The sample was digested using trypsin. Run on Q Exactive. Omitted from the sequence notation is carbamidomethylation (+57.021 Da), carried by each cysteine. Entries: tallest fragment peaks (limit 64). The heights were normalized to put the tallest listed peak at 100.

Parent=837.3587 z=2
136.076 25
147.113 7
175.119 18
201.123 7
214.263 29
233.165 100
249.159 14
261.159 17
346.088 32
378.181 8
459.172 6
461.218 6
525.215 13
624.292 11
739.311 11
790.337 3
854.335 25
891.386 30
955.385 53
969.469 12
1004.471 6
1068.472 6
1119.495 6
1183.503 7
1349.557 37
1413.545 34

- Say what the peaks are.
  147.113 [y1 +K] | 378.181 [y3 +CA] | 525.215 [y4 +M[Oxidation]] | 624.292 [y5 +V] | 739.311 [y6 +D] | 854.335 [y7 +D] | 955.385 [y8 +T] | 1068.472 [y9 +L] | 1183.503 [y10 +D] | 1413.545 [y12 +DD] | 261.159 [b2 +FL] | 201.123 [y2-NH3] | 461.218 [y4-CH4SO] | 790.337 [y7-CH4SO] | 891.386 [y8-CH4SO] | 1004.471 [y9-CH4SO] | 1119.495 [y10-CH4SO] | 1349.557 [y12-CH4SO] | 233.165 [a2] | 346.088 [int(DDD)] | 459.172 [int(LDDD)]

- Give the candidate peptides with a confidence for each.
  FLDDDLTDDVM[Oxidation]CAK
Assignment confidence: 99%

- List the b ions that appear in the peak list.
  b2.

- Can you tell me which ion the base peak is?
  The ion a2 accounts for m/z 233.165: the first 2 residues (FL), charge 1+, minus CO.

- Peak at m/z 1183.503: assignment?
  The ion y10 gives the peak at m/z 1183.503; it corresponds to the last 10 residues (DLTDDVMCAK), charge 1+.

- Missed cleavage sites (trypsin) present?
  No missed cleavages.